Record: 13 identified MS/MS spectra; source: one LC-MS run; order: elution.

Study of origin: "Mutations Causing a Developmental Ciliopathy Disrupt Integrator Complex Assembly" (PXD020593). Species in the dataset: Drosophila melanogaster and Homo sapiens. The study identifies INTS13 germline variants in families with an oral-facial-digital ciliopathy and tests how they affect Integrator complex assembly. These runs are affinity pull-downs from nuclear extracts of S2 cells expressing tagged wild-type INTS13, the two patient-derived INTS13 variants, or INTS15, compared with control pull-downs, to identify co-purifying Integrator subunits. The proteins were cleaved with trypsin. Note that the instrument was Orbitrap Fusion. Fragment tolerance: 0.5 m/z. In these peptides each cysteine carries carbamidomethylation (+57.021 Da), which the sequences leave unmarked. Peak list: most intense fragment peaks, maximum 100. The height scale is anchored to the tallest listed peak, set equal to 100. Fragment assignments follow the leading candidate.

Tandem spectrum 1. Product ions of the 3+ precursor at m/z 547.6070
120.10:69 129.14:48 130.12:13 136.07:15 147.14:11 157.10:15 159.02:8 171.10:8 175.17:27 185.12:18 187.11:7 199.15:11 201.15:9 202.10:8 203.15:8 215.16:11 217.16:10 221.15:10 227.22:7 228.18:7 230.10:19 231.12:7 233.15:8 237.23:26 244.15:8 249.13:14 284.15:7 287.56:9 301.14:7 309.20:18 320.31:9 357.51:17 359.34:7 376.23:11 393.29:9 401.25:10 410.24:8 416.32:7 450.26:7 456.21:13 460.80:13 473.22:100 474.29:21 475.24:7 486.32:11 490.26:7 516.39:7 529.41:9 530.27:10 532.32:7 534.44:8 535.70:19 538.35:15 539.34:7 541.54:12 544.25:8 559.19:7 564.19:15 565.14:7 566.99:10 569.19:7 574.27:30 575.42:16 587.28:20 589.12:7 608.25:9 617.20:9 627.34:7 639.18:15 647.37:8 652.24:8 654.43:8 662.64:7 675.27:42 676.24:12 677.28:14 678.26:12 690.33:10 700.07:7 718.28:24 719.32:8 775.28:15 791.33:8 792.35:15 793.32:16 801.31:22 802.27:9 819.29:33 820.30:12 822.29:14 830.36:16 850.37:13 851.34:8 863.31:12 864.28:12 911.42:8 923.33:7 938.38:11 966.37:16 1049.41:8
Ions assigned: y1 175.17, y3 376.23, y4 473.22, y4^2 237.23, y5 574.27, y6 675.27, y7 822.29, y8 923.33, b4 486.32, b5 587.28, b6 718.28, b7 819.29, b7^2 410.24, b8 966.37, b9^2 534.44, y1-18 157.10, y4-17 456.21, b7-18 801.31, a6 690.33, b12^2 or y12-18^2 677.28, imm(F) 120.10, y4 iso1 474.29, y6 iso1 676.24, b6 iso1 719.32, b7-18 iso1 802.27, b7 iso1 820.30
Interpretation: LRSETMTFTTPSNR
Estimated confidence: confident
Mods: none; Order taken from the database: L1-E4, S12-N13

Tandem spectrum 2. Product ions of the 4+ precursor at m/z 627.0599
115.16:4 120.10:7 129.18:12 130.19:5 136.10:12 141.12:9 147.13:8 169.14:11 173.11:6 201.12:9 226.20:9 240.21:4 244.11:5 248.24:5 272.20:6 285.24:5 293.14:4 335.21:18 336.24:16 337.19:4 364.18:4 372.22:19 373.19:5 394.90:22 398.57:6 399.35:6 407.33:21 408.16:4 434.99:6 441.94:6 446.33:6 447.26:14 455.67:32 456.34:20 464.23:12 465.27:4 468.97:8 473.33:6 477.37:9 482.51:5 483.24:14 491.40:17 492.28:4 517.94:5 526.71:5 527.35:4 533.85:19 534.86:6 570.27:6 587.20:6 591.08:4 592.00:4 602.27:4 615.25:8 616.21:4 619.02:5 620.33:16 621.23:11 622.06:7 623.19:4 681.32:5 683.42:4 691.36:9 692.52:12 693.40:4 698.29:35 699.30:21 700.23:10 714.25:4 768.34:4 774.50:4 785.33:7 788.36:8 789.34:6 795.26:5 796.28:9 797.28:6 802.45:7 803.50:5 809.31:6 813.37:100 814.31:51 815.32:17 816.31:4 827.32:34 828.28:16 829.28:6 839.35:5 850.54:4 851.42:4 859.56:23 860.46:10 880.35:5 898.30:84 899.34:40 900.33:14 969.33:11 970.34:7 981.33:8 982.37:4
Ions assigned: y1 147.13, y3 372.22, y4 473.33, y5 620.33, y6 691.36, y7 788.36, y7^2 394.90, b5 587.20, b12^2 692.52, b15^2 859.56, b2-17 226.20, imm(F) 120.10, imm(Y) 136.10, y3 iso1 373.19
Interpretation: NKDQTPIFTHSNYGNPAFTPQK
Estimated confidence: confident
Mods: none; Order taken from the database: N1-T5, P6-N12, Y13-N15, P20-Q21

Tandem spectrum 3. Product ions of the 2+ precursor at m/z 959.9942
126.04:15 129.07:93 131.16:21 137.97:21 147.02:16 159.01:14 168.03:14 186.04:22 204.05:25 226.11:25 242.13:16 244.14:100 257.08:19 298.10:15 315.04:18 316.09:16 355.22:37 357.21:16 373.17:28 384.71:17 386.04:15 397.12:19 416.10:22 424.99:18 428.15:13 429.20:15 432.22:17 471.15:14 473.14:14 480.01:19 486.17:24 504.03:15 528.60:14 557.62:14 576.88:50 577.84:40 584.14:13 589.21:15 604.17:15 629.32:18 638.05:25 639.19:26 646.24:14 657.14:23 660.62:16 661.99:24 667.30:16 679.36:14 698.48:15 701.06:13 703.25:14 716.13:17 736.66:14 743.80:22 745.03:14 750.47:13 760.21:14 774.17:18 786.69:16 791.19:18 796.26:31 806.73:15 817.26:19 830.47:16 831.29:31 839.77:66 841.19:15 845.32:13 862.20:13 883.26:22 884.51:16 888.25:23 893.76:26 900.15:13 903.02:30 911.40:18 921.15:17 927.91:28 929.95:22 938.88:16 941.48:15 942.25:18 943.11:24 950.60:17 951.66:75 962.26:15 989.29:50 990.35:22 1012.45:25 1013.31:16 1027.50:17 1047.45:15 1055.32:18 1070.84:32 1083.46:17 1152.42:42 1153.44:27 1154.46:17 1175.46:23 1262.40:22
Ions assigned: y1 147.02, y2 244.14, y3 373.17, y4 486.17, y7 845.32, y9 989.29, y11 1175.46, y12 1262.40, y16^2 839.77, b2 242.13, b3 357.21, b4 471.15, b6 657.14, b8 831.29, y1-18 129.07, y2-18 226.11, b6-18 639.19, a6 629.32, y9 iso1 990.35
Interpretation: IKDNSVSSVGSEMVIEPK
Estimated confidence: confident
Mods: none; Order taken from the database: I1-K2, S5-V6, G10-S11, E12-V14

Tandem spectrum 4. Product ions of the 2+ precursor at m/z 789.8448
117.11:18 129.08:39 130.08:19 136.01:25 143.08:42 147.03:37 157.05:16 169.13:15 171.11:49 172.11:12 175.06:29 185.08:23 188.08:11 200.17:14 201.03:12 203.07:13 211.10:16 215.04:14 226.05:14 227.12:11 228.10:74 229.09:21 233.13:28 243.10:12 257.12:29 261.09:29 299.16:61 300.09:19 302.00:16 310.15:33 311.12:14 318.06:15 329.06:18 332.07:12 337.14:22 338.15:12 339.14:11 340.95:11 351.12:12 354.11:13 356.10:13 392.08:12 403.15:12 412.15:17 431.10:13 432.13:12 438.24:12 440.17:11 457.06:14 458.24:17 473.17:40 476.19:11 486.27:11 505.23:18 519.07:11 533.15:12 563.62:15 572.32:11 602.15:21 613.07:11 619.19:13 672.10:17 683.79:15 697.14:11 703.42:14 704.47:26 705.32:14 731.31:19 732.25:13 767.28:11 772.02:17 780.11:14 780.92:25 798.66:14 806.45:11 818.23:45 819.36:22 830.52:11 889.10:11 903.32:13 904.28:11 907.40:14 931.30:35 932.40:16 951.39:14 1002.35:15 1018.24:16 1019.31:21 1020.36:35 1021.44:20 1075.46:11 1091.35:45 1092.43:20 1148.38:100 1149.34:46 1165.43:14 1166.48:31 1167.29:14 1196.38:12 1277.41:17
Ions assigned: y1 147.03, y2 310.15, y3 473.17, y4 602.15, y5 731.31, y6 818.23, y7 931.30, y8 1091.35, y9 1148.38, y10 1277.41, b2 171.11, b3 302.00, b4 431.10, y1-18 129.08, a2 143.08, a4 403.15, precursor-18^2 780.92, imm(Y) 136.01, y6 iso1 819.36, y7 iso1 932.40, y8 iso1 1092.43, y9 iso1 1149.34
Interpretation: VAMEGCLSEEYYK
Estimated confidence: confident
Mods: only the fixed ones; Order taken from the database: V1-A2

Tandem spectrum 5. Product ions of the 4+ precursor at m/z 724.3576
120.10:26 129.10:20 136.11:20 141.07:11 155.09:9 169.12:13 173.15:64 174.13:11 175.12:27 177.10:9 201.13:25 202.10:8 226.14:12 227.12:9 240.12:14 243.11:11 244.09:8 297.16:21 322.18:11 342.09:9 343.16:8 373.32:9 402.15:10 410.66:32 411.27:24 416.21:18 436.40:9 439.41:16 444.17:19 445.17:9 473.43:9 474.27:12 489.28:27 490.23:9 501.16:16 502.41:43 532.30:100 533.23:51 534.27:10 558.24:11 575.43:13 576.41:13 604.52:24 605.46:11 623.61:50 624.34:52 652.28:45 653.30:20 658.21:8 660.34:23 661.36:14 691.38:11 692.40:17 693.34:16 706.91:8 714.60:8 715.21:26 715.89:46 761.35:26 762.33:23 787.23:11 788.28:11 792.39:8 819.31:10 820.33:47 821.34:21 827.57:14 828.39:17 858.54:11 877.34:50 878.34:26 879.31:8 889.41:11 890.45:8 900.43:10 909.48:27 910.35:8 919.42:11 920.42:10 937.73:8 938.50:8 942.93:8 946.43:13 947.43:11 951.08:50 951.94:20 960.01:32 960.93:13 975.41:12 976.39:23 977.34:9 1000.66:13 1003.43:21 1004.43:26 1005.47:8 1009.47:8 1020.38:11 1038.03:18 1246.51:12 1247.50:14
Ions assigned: y1 175.12, y3 402.15, y4 489.28, y5 652.28, y7 820.33, y7^2 410.66, y8 877.34, y9 976.39, y18^2 1020.38, y22^2 1246.51, b3 243.11, b16^2 909.48, b17^2 960.01, b18^2 1009.47, b19^2 1038.03, b17-18^2 951.08, imm(Y) 136.11, y4 iso1 490.23, y5 iso1 653.30, y7 iso1 821.34, y8 iso1 878.34, y9 iso1 977.34
Interpretation: ANGCQKPVNVDRDSLYTVGPAYSLNR
Estimated confidence: confident
Mods: only the fixed ones; Order taken from the database: A1-G3, Q5-V8, N9-Y16, P20-A21, L24-N25

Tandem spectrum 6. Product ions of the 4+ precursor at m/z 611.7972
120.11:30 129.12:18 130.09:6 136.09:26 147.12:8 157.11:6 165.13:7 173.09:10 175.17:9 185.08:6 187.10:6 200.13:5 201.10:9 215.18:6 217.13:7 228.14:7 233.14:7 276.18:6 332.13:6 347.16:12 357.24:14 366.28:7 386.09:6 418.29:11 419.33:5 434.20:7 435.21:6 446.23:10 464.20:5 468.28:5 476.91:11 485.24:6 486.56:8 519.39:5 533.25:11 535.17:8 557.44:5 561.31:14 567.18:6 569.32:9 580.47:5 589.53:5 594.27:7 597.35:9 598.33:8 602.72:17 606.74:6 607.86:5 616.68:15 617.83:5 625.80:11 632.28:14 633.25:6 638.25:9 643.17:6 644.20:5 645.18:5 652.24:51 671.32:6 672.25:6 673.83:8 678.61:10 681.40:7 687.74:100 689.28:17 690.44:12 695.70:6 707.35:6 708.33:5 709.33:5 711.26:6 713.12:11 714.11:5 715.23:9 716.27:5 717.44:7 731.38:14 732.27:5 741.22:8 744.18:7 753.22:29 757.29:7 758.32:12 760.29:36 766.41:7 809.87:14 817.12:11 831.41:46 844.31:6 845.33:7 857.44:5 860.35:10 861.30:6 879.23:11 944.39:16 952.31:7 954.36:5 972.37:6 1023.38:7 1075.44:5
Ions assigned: y1 175.17, y3 418.29, y4 533.25, y5 632.28, y6 731.38, y7 860.35, y8 1023.38, y9^2 569.32, y10^2 625.80, b5 741.22, b7 952.31, b7^2 476.91, b13^2 857.44, imm(F) 120.11, imm(Y) 136.09, y5 iso1 633.25, y6 iso1 732.27, y7 iso1 861.30
Interpretation: FCNRYPNIELNYEVVDKDR
Estimated confidence: confident
Mods: only the fixed ones; Order taken from the database: F1-Y5, P6-N7, I8-E9, K17-D18

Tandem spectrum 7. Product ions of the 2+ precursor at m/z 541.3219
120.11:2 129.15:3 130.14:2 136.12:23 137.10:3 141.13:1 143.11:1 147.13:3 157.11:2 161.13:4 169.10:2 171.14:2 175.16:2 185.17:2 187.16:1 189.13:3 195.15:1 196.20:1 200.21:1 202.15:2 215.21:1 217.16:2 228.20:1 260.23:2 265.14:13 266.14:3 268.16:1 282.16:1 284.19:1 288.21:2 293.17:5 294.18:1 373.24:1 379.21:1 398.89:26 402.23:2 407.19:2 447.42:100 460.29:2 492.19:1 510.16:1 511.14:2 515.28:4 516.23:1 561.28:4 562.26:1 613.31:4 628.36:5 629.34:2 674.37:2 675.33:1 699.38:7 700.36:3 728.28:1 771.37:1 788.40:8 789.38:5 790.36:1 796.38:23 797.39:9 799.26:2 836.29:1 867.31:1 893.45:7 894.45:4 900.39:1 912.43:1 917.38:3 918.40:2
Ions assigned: y1 175.16, y4 515.28, y5 628.36, y6 699.38, y7 796.38, y7^2 398.89, y8 893.45, y8^2 447.42, b2 189.13, b2-18 171.14, a2 161.13, y4 iso1 516.23, y5 iso1 629.34, y6 iso1 700.36, y7 iso1 797.39, y8 iso1 894.45
Interpretation: TSPPALINLR
Estimated confidence: confident
Mods: none; Order taken from the database: T1-S2, I7-L9

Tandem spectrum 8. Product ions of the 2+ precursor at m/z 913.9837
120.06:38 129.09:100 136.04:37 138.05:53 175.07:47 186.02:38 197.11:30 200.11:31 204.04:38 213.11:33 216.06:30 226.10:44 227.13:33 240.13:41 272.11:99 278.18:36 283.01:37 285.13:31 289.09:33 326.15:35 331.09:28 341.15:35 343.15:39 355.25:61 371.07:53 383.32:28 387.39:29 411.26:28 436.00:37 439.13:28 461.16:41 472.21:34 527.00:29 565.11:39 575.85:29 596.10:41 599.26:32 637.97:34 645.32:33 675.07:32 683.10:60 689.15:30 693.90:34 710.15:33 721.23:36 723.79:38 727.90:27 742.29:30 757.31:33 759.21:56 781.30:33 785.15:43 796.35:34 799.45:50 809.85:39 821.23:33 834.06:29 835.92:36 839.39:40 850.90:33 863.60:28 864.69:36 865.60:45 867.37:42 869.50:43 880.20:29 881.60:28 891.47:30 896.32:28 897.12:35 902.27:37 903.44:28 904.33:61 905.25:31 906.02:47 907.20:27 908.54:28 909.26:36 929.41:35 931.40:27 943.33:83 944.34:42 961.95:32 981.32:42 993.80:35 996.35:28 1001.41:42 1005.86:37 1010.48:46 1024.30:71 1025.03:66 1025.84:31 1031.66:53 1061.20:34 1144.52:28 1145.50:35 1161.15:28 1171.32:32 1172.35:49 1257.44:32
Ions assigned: y7 759.21, y9 943.33, y9^2 472.21, y11 1144.52, y12 1257.44, b3 272.11, b4 371.07, b7 683.10, b10 981.32, y2-18 216.06, y3-17 331.09, y9 iso1 944.34
Interpretation: SALVAQLNSPSPLNSNSK
Estimated confidence: fairly confident
Mods: none; Order taken from the database: S1-L3, A5-Q6, N8-S9, P12-K18

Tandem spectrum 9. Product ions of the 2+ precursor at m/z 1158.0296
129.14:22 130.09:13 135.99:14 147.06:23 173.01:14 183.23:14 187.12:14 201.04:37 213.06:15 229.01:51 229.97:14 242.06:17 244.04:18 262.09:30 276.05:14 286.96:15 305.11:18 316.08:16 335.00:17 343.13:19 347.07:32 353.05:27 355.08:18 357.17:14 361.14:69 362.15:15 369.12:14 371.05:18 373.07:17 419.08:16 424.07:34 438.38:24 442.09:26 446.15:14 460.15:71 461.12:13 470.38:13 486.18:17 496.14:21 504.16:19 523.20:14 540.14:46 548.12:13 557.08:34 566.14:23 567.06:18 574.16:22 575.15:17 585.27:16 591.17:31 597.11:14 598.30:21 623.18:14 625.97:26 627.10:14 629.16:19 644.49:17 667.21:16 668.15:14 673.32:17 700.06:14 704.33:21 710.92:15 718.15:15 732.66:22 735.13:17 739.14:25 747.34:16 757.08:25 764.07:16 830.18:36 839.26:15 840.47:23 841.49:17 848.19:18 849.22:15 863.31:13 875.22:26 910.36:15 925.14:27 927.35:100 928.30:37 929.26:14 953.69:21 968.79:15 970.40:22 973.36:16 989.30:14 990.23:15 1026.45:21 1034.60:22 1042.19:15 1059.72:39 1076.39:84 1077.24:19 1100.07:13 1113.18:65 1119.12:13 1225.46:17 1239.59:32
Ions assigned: y1 147.06, y2 262.09, y3 361.14, y5 591.17, y6 704.33, y8 875.22, y9 989.30, y11 1239.59, b2 187.12, b7 735.13, b8 848.19, y1-18 129.14, y2-18 244.04, y3-18 343.13, b4-18 371.05, b5-18 442.09, b6-18 557.08, b8-18 830.18, b5 or y4 460.15, y10 or b10 1076.39, imm(Y) 135.99, y3 iso1 362.15
Interpretation: EGTTADCIIDYSNGNIMVVDK
Estimated confidence: confident
Mods: only the fixed ones; Order taken from the database: E1-G2, T3-C7, I9-D10, Y11-S12, G14-N15, M17-V18

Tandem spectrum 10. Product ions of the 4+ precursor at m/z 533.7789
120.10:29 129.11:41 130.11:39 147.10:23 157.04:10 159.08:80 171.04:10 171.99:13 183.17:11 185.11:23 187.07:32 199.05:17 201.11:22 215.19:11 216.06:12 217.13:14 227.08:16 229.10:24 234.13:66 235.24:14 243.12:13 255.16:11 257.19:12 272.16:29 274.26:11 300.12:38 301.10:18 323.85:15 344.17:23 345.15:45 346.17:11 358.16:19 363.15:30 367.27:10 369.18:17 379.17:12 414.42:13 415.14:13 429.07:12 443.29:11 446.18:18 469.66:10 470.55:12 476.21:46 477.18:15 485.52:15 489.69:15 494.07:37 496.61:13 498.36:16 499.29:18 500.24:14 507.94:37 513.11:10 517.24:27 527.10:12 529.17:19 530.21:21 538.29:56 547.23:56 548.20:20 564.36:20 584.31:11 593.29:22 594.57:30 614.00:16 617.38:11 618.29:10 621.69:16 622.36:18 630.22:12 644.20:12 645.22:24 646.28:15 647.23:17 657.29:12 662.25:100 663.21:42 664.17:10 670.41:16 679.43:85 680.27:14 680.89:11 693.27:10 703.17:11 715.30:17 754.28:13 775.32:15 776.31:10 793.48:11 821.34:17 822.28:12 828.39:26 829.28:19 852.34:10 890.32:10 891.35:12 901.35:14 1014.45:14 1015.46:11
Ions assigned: y1 147.10, y2 234.13, y3 363.15, y4 476.21, y5 547.23, y6 662.25, y7 775.32, y8 890.32, b2 257.19, b3 358.16, b5 584.31, b6 715.30, b7 828.39, b8 1014.45, b8^2 507.94, b9^2 564.36, b10^2 621.69, b11^2 679.43, b13^2 793.48, y2-18 216.06, y3-18 345.15, y5-17 530.21, y6-17 645.22, a2 229.10, b2^2 or y1-18 129.11, imm(W) 159.08, y4 iso1 477.18, y5 iso1 548.20, y6 iso1 663.21, b8 iso1 1015.46
Interpretation: KKTPEMLWLDDLDALESK
Estimated confidence: confident
Mods: none; Order taken from the database: P4-E5

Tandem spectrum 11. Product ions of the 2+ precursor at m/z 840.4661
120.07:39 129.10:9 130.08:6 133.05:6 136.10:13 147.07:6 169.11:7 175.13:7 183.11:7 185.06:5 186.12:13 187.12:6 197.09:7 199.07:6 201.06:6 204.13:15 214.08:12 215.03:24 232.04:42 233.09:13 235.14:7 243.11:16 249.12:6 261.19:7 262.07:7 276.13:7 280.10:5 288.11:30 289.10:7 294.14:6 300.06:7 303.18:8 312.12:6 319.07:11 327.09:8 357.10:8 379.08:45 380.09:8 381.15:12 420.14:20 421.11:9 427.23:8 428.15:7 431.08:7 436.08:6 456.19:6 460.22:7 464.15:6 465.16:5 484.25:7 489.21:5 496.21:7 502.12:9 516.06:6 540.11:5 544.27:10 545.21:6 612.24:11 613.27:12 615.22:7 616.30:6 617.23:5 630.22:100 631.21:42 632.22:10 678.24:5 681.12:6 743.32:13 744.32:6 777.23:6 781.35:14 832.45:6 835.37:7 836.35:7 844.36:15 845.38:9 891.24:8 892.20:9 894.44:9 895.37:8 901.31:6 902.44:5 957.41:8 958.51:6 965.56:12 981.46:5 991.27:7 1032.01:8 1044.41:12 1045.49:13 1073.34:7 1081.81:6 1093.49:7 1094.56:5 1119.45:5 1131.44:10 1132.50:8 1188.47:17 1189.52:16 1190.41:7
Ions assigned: y1 175.13, y2 288.11, y4 496.21, y7 781.35, y8 894.44, y9 965.56, y10 1093.49, b2 214.08, b3 327.09, b4 456.19, b2-17 197.09, a2 186.12, y10 iso1 1094.56
Interpretation: NVIEMQAITALAHLR
Estimated confidence: fairly confident
Mods: none; Order taken from the database: N1-V2, T9-L11, A12-H13

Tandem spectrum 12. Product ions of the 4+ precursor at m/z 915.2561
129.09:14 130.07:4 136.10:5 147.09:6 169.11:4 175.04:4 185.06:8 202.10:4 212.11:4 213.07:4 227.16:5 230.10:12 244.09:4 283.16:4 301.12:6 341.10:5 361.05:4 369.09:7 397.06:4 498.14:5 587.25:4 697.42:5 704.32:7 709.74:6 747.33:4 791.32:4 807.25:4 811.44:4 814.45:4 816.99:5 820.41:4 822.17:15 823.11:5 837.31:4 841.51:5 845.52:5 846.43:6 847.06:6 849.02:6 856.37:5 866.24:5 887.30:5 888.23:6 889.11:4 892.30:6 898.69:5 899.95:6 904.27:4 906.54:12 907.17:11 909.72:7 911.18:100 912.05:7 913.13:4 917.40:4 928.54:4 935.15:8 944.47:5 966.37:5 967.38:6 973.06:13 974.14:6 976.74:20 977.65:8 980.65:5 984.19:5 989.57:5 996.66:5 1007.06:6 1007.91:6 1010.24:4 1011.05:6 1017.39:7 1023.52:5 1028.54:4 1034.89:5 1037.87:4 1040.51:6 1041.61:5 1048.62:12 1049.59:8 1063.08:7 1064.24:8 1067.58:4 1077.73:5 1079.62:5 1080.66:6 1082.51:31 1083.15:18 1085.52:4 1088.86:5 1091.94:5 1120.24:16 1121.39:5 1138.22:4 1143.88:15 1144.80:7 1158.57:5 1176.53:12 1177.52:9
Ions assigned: y1 147.09, y6 704.32, y9 1079.62, y10 1176.53, y17^2 976.74, y25^3 973.06, y27^3 1048.62, y28^3 1082.51, y29^3 1120.24, y30^3 1143.88, b3 301.12, y1-18 129.09, b2 or y2-18 230.10, b22-18^3 or y14^2 822.17, imm(Y) 136.10
Interpretation: QTAITNLIEHPTQMKPPNEPLKPVYLPVFLTK
Estimated confidence: confident
Mods: none; Order taken from the database: Q1-T2, N6-L7, I8-K15, P16-K22, V24-L26, P27-T31

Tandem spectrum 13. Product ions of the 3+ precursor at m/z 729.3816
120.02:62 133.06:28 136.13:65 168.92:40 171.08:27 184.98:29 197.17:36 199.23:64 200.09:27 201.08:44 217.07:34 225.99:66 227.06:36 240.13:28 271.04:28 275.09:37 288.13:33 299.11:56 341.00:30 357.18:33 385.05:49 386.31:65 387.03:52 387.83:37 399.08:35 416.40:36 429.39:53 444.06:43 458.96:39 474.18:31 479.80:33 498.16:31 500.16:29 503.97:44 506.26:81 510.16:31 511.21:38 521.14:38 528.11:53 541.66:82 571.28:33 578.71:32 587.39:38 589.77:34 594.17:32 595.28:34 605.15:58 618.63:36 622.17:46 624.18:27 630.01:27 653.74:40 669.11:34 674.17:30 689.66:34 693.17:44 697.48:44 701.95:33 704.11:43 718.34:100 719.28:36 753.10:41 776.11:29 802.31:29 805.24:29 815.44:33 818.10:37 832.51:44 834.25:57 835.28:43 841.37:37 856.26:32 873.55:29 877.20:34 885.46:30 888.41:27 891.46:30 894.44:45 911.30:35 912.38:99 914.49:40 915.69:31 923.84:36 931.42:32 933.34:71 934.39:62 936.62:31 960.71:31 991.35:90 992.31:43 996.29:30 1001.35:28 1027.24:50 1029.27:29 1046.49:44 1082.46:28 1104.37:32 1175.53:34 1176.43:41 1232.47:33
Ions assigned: y2 275.09, y4 474.18, y5 605.15, y6 718.34, y8 991.35, y9 1104.37, y10 1175.53, y19^2 1029.27, b4 385.05, b8 841.37, b9 912.38, b10^2 506.26, b11 1082.46, b11^2 541.66, y6 iso1 719.28, y8 iso1 992.31
Interpretation: EALANNDLAVAICLLMAQQK
Estimated confidence: confident
Mods: only the fixed ones; Order taken from the database: A2-A4, N5-L8, C13-L14, A17-Q18, Q19-K20